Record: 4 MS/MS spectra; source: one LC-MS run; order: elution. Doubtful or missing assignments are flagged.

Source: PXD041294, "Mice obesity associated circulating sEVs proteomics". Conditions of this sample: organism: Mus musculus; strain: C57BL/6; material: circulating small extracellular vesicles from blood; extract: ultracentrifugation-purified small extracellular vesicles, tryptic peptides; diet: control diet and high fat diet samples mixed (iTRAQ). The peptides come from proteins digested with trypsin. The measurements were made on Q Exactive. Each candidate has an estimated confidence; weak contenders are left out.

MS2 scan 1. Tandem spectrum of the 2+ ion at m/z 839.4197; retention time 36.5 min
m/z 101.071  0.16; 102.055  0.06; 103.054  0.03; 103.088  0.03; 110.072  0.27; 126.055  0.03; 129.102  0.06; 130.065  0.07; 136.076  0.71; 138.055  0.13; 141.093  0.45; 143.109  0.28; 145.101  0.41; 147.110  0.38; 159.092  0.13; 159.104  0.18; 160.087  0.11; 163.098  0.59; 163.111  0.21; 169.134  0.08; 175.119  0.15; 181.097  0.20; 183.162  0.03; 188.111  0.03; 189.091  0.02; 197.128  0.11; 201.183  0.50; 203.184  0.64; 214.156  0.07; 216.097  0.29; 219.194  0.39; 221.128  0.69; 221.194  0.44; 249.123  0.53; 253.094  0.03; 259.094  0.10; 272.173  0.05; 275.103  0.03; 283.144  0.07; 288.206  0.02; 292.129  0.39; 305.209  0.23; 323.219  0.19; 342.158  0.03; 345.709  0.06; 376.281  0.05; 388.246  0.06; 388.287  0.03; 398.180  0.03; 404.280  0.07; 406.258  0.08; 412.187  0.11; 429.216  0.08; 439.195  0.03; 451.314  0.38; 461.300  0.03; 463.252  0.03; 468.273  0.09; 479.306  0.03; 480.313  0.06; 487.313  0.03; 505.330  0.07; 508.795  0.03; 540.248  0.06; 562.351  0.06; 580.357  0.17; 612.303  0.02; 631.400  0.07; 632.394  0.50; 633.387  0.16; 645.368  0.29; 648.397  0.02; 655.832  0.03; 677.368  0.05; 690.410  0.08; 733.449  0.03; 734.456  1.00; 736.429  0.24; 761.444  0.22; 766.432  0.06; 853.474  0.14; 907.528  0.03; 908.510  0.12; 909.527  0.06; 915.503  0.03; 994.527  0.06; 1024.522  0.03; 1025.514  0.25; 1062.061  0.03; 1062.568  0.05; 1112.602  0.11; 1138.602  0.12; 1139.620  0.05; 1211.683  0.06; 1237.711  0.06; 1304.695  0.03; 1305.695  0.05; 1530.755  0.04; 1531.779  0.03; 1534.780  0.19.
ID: TFYQIGDSWEK[+304.2054]
Match confidence: 0.99
Mods: an iTRAQ 8-plex tag on K11
Chemical formula: C71[13C]7H112N17[15N]O23
Intensity explained: 25%
Order taken from the database: T1-F2, G6-D7
Ion assignments: {"immonium Q": 101.071, "immonium E": 102.055, "immonium Y": 136.076, "immonium W": 159.092, "a2": 221.128, "b2": 249.123, "whole tag": 305.209, "b3": 412.187, "internal FYQ": 439.195, "y1": 451.314, "b4": 540.248, "y2-H2O": 562.351, "y2": 580.357, "y3": 766.432, "y4": 853.474, "y6": 1025.514, "y7": 1138.602}

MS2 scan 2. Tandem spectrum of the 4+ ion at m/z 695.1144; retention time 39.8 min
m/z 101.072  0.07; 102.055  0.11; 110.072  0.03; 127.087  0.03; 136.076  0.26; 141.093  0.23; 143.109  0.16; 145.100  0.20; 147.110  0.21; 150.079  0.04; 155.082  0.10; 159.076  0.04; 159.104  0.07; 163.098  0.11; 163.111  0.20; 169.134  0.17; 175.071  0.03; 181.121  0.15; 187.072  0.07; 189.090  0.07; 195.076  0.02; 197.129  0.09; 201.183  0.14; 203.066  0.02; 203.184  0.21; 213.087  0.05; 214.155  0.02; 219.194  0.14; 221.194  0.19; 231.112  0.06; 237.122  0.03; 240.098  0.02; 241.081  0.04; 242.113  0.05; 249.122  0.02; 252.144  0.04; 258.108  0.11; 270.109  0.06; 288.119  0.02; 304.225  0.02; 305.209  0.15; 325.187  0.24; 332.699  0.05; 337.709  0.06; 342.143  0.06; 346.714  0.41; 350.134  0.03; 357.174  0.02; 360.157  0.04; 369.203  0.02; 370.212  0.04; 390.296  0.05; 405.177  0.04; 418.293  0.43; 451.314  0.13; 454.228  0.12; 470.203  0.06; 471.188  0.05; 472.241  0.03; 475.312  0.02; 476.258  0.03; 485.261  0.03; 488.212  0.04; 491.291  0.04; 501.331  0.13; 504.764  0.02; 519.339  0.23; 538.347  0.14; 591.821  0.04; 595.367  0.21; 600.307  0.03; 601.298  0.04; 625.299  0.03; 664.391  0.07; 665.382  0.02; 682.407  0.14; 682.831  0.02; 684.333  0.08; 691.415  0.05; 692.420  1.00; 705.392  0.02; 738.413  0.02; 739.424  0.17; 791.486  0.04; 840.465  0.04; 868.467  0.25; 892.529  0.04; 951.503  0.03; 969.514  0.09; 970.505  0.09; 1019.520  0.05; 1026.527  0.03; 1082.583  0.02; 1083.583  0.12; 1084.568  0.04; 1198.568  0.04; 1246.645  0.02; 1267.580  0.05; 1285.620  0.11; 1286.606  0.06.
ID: [+304.2054]-ITYGETGGN[+0.9840]SPVQEFTVPGSK[+304.2054]
Match confidence: 0.95
Mods: an iTRAQ 8-plex tag on the N-terminus, deamidation on N9 and an iTRAQ 8-plex tag on K21
Chemical formula: C109[13C]14H193N29[15N]2O41
Intensity explained: 61%
Order taken from the database: G8-S10, P11-F15
Ion assignments: {"immonium Q": 101.072, "immonium E": 102.055, "internal PG-CO": 127.087, "immonium Y": 136.076, "internal PG": 155.082, "internal TG": 159.076, "internal PV-CO": 169.134, "internal N[+0.9840]S-CO": 175.071, "internal GE": 187.072, "internal PV": 197.129, "internal N[+0.9840]S": 203.066, "internal FT-H2O": 231.112, "internal QE-H2O": 240.098, "internal PGS": 242.113, "internal FT": 249.122, "internal QE": 258.108, "internal GET-H2O": 270.109, "internal GET": 288.119, "whole tag": 305.209, "internal PVQ": 325.187, "y4-H2O^2+": 337.709, "y4^2+": 346.714, "internal YGE": 350.134, "internal VQE": 357.174, "a1": 390.296, "internal QEF": 405.177, "b1": 418.293, "y1": 451.314, "internal PVQE": 454.228, "b2-H2O": 501.331, "b2": 519.339, "y2": 538.347, "y3": 595.367, "internal PVQEF": 601.298, "b3-H2O": 664.391, "b3": 682.407, "y4": 692.420, "b4": 739.424, "y5": 791.486, "b5": 868.467, "y6": 892.529, "b6-H2O": 951.503, "b6": 969.514, "b7": 1026.527, "b10": 1285.620}

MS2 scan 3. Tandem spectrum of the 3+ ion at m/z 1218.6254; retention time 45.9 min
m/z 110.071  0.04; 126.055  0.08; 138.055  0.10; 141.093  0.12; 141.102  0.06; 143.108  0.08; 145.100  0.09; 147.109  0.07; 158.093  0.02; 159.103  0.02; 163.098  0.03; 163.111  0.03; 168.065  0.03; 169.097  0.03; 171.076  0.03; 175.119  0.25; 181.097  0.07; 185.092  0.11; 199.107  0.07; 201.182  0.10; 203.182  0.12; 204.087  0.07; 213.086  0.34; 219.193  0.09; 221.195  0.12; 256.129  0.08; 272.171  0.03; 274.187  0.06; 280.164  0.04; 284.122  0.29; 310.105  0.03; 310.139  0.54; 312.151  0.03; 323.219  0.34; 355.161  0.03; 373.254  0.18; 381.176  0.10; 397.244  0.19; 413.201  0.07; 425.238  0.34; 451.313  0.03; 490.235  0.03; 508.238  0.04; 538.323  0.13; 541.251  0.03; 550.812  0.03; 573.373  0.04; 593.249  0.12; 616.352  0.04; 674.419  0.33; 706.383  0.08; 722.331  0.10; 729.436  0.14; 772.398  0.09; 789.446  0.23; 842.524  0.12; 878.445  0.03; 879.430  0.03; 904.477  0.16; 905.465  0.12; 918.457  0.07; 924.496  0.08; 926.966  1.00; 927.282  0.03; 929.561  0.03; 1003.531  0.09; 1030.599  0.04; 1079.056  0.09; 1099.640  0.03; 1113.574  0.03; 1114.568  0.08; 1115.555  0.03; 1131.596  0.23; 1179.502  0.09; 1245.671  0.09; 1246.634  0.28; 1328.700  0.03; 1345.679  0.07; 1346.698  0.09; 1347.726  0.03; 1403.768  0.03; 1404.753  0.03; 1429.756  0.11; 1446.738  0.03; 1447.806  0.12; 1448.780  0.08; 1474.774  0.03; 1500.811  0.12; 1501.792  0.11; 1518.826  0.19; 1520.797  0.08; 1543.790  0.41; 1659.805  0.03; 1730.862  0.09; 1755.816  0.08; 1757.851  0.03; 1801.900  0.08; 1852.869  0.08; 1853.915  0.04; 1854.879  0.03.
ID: [+304.2054]-Q[-17.0265]SLILSTSQTTAPDAPPDPTVDQVDDTSIVVR
Match confidence: 0.70
Ion assignments: {"internal AP-CO": 141.102, "y1-NH3": 158.093, "internal AP": 169.097, "y1": 175.119, "internal PT-H2O": 181.097, "internal PD-CO": 185.092, "internal PT": 199.107, "internal PD": 213.086, "y2": 274.187, "internal APD": 284.122, "internal PPD": 310.139, "internal APDA": 355.161, "y3": 373.254, "internal PDAP": 381.176, "internal DPTV": 413.201, "internal PPDPT": 508.238, "y5": 573.373, "b3": 616.352, "y6": 674.419, "b4": 729.436, "y14^2+": 772.398, "y7": 789.446, "b5": 842.524, "y16^2+": 878.445, "y8": 904.477, "y17-NH3^2+": 918.457, "y17^2+": 926.966, "b6": 929.561, "y9": 1003.531, "b7": 1030.599, "b8-H2O": 1099.640, "y10-H2O": 1113.574, "y10-NH3": 1114.568, "y10": 1131.596, "y11": 1246.634, "y12": 1345.679, "b11-H2O": 1429.756, "y13": 1446.738, "b11": 1447.806, "b12-H2O": 1500.811, "b12-NH3": 1501.792, "b12": 1518.826, "y14": 1543.790}

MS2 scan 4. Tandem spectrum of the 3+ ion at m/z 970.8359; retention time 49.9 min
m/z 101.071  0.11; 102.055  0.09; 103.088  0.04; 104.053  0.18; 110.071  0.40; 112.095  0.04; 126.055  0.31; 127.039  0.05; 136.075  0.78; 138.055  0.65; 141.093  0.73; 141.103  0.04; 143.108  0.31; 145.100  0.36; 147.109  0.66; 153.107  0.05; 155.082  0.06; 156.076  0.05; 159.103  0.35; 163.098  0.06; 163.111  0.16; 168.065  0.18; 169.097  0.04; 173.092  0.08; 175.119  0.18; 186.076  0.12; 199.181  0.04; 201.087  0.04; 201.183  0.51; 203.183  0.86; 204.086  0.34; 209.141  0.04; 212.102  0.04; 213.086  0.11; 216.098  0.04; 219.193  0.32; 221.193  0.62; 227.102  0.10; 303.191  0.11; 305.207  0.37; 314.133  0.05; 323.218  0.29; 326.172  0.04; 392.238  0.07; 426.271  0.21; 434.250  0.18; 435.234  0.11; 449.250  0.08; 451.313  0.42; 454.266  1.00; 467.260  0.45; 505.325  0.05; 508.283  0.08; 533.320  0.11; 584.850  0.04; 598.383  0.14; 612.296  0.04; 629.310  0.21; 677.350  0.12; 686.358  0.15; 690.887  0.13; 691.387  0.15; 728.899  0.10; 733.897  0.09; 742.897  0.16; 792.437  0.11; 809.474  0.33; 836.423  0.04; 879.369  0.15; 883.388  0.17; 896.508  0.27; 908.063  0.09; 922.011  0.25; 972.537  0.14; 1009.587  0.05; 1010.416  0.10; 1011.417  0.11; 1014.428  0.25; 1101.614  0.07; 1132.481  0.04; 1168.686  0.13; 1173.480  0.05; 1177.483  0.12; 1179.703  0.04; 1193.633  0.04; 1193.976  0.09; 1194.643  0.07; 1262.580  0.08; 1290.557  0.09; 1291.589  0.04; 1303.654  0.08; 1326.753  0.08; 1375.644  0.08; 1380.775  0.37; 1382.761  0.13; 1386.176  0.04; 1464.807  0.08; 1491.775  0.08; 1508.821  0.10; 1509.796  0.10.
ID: no peptide assigned